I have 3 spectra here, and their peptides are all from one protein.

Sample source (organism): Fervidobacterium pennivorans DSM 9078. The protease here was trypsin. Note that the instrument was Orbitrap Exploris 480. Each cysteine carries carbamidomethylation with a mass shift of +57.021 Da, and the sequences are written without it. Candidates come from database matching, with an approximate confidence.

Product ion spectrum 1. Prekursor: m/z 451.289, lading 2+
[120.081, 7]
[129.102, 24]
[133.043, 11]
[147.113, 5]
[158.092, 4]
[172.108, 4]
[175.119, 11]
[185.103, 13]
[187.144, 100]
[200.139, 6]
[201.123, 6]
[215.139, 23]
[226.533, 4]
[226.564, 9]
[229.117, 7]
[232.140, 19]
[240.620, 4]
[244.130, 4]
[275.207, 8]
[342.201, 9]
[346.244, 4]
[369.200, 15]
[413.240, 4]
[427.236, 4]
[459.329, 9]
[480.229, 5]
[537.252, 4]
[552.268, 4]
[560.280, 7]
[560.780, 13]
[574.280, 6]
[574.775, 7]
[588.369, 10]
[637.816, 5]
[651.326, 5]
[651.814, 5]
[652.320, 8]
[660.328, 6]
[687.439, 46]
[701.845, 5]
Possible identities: {"TIVELAKK": "99%"}
Peak annotations:
[120.081, 7] "unassigned"
[129.102, 24] "y1-H2O"
[133.043, 11] "unassigned"
[147.113, 5] "y1"
[158.092, 4] "unassigned"
[172.108, 4] "unassigned"
[175.119, 11] "unassigned"
[185.103, 13] "unassigned"
[187.144, 100] "a2"
[200.139, 6] "internal AK"
[201.123, 6] "internal VE-CO"
[215.139, 23] "b2"
[226.533, 4] "unassigned"
[226.564, 9] "unassigned"
[229.117, 7] "internal VE"
[232.140, 19] "unassigned"
[240.620, 4] "unassigned"
[244.130, 4] "unassigned"
[275.207, 8] "y2"
[342.201, 9] "internal IVE"
[346.244, 4] "y3"
[369.200, 15] "unassigned"
[413.240, 4] "internal VELA"
[427.236, 4] "unassigned"
[459.329, 9] "y4"
[480.229, 5] "unassigned"
[537.252, 4] "unassigned"
[552.268, 4] "unassigned"
[560.280, 7] "unassigned"
[560.780, 13] "unassigned"
[574.280, 6] "unassigned"
[574.775, 7] "unassigned"
[588.369, 10] "y5"
[637.816, 5] "unassigned"
[651.326, 5] "unassigned"
[651.814, 5] "unassigned"
[652.320, 8] "unassigned"
[660.328, 6] "unassigned"
[687.439, 46] "y6"
[701.845, 5] "unassigned"

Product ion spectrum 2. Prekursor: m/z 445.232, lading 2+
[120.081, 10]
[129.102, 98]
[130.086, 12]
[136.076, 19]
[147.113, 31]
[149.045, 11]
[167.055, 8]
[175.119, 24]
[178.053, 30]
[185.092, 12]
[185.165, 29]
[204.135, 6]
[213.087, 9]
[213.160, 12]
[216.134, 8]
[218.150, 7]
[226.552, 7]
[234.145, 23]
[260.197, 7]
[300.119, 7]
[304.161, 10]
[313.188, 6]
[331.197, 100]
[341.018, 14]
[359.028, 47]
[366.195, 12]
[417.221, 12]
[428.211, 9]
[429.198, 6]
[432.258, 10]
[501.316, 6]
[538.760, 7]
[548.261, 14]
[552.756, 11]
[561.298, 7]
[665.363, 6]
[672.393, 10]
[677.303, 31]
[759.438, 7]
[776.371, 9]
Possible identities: {"IVEMGGAGR": "99%"}
Peak annotations:
[120.081, 10] "unassigned"
[129.102, 98] "unassigned"
[130.086, 12] "unassigned"
[136.076, 19] "unassigned"
[147.113, 31] "unassigned"
[149.045, 11] "unassigned"
[167.055, 8] "unassigned"
[175.119, 24] "y1"
[178.053, 30] "unassigned"
[185.092, 12] "unassigned"
[185.165, 29] "a2"
[204.135, 6] "unassigned"
[213.087, 9] "unassigned"
[213.160, 12] "b2"
[216.134, 8] "unassigned"
[218.150, 7] "unassigned"
[226.552, 7] "unassigned"
[234.145, 23] "unassigned"
[260.197, 7] "unassigned"
[300.119, 7] "unassigned"
[304.161, 10] "unassigned"
[313.188, 6] "unassigned"
[331.197, 100] "unassigned"
[341.018, 14] "unassigned"
[359.028, 47] "unassigned"
[366.195, 12] "unassigned"
[417.221, 12] "y5"
[428.211, 9] "unassigned"
[429.198, 6] "unassigned"
[432.258, 10] "unassigned"
[501.316, 6] "unassigned"
[538.760, 7] "unassigned"
[548.261, 14] "y6"
[552.756, 11] "unassigned"
[561.298, 7] "unassigned"
[665.363, 6] "unassigned"
[672.393, 10] "unassigned"
[677.303, 31] "y7"
[759.438, 7] "unassigned"
[776.371, 9] "y8"

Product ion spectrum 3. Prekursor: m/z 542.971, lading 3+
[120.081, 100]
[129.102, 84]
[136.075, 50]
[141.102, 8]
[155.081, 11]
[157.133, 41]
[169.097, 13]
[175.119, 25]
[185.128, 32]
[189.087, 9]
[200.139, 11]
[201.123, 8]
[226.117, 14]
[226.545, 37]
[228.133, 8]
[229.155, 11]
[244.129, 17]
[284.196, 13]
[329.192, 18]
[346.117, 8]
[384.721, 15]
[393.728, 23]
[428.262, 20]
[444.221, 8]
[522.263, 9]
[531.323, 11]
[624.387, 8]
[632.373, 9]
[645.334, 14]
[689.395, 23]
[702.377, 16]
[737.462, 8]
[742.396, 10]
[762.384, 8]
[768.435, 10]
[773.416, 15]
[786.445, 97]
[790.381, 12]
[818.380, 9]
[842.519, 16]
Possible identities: {"AIVICQGVPGTTAAIR": "99%"}
Peak annotations:
[120.081, 100] "unassigned"
[129.102, 84] "unassigned"
[136.075, 50] "unassigned"
[141.102, 8] "unassigned"
[155.081, 11] "unassigned"
[157.133, 41] "a2"
[169.097, 13] "unassigned"
[175.119, 25] "y1"
[185.128, 32] "b2"
[189.087, 9] "unassigned"
[200.139, 11] "unassigned"
[201.123, 8] "unassigned"
[226.117, 14] "internal TAA-H2O"
[226.545, 37] "unassigned"
[228.133, 8] "unassigned"
[229.155, 11] "unassigned"
[244.129, 17] "internal TAA"
[284.196, 13] "b3"
[329.192, 18] "unassigned"
[346.117, 8] "internal CQG"
[384.721, 15] "y8-H2O^2+"
[393.728, 23] "y8^2+"
[428.262, 20] "unassigned"
[444.221, 8] "unassigned"
[522.263, 9] "unassigned"
[531.323, 11] "y5"
[624.387, 8] "unassigned"
[632.373, 9] "y6"
[645.334, 14] "unassigned"
[689.395, 23] "y7"
[702.377, 16] "unassigned"
[737.462, 8] "unassigned"
[742.396, 10] "b7"
[762.384, 8] "unassigned"
[768.435, 10] "y8-H2O"
[773.416, 15] "unassigned"
[786.445, 97] "y8"
[790.381, 12] "unassigned"
[818.380, 9] "unassigned"
[842.519, 16] "unassigned"

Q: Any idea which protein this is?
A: DUF3798 domain-containing protein (Ferpe_1690, H9UE05).

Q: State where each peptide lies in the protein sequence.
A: AIVICQGVPGTTAAIR (84-99), TIVELAKK (140-147), IVEMGGAGR (284-292).

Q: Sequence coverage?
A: They cover 33 of 371 residues (9%).